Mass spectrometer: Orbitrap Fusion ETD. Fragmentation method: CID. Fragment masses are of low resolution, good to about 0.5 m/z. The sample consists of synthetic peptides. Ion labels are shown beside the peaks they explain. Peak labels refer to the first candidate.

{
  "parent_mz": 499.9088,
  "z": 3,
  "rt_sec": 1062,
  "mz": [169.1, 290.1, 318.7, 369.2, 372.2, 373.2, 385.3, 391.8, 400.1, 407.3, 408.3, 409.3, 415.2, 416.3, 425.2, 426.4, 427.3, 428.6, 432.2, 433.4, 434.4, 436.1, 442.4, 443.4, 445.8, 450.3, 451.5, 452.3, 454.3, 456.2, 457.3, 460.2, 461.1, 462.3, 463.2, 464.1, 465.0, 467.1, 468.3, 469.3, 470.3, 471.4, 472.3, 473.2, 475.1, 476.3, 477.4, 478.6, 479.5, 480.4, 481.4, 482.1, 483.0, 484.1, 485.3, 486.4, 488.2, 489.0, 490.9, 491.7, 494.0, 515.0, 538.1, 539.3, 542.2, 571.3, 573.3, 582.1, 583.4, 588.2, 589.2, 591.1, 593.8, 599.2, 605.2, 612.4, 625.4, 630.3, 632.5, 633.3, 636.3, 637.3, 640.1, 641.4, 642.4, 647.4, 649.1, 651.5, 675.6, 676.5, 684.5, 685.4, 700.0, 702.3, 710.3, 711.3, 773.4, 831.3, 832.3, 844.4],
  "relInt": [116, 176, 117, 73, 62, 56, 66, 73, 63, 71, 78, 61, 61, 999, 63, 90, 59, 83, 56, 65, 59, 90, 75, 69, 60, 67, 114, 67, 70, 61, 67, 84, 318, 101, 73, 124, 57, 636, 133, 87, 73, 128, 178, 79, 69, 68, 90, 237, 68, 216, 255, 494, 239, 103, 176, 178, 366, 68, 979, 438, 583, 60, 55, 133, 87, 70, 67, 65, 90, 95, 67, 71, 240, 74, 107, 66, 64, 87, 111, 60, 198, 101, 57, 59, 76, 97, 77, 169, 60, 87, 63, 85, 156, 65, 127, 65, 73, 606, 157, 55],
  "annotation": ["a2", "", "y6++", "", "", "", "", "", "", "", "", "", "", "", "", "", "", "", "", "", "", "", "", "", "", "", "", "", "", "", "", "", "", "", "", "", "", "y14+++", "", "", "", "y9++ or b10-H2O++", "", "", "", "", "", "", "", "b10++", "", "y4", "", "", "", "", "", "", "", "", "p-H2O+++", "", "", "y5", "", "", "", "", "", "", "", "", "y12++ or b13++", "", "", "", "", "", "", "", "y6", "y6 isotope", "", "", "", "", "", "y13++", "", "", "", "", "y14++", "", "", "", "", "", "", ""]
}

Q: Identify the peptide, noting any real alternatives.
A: VPDSASGM[+15.9949]TPGLGHR - 99%

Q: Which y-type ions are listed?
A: y4, y5, y6, y13 and y14.

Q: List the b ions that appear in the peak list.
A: b10.